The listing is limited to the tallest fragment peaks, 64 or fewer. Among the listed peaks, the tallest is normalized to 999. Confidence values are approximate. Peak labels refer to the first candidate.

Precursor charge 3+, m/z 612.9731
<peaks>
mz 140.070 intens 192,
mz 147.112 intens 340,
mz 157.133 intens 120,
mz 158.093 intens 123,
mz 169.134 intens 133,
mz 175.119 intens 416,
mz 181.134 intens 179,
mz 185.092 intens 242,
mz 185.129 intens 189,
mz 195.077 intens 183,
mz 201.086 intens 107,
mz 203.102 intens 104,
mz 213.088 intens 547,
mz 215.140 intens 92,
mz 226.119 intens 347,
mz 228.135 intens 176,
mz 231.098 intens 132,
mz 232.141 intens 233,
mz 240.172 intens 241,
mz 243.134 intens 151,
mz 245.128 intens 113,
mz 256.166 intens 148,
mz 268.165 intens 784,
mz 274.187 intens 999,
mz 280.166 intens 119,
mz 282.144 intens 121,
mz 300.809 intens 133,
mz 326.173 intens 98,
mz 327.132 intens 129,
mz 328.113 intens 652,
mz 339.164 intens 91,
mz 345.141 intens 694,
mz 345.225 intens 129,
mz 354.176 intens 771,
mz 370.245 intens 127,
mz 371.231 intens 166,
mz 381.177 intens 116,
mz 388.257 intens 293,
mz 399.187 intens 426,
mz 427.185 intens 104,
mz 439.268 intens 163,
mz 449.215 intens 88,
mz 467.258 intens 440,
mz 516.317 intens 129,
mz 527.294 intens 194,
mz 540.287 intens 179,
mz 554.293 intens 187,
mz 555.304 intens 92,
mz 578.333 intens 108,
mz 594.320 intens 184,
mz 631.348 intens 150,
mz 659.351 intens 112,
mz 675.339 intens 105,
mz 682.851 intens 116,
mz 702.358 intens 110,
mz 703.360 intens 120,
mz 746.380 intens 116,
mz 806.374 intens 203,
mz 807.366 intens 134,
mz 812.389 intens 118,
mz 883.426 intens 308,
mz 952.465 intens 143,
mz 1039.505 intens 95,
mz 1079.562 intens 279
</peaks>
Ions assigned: y1 +R at 175.119 | y2 +V at 274.187 | y6 at 631.348 | y7 +D at 746.380 | y10 +PVH at 1079.562 | y10^2 at 540.287 | y13^2 +DGL at 682.851 | b2 +ET at 231.098 | y1-17 at 158.093 | b2-18 at 213.088 | b3-18 at 326.173 | a2 at 203.102 | internal GLP at 268.165 | internal PVHD at 449.215
Proposed sequence: ETLEDGLPVHDGKGDVR - 0.99
Modifications: none
Elemental formula: C77H125N23O29
Share of listed intensity explained: 29%
Species: Rattus norvegicus
Precursor neutral mass: 1835.897 Da
Residues the ladder does not order: E1-T2, L3-E4, D5-L7, P8-H10, G12-D15

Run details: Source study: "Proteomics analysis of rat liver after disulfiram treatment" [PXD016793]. Sample source (organism): Rattus norvegicus. Cleavage enzyme: trypsin. Data were collected with HCD fragmentation on Q Exactive.